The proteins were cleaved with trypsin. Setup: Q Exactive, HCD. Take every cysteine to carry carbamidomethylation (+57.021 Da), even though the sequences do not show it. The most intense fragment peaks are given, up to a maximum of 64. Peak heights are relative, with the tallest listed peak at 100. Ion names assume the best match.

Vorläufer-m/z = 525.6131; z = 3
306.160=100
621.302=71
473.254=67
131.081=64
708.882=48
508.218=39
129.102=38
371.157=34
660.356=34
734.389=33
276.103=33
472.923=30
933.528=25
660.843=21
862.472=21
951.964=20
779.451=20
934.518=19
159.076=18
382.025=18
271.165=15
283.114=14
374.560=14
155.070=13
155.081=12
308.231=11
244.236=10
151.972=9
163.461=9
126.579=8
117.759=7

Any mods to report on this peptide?
No.

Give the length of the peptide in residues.
15 amino acid residues.

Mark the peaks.
306.160: y2, 508.218: y4, 621.302: y5, 734.389: y6, 862.472: y7, 933.528: y8, 660.356: y12^2+, 708.882: y13^2+, 472.923: y13^3+, 159.076: b2, 131.081: a2, 155.081: internal PG, 371.157: internal PGTD

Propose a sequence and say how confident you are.
SAPGTDLAKILSDMR
Confidence: 0.99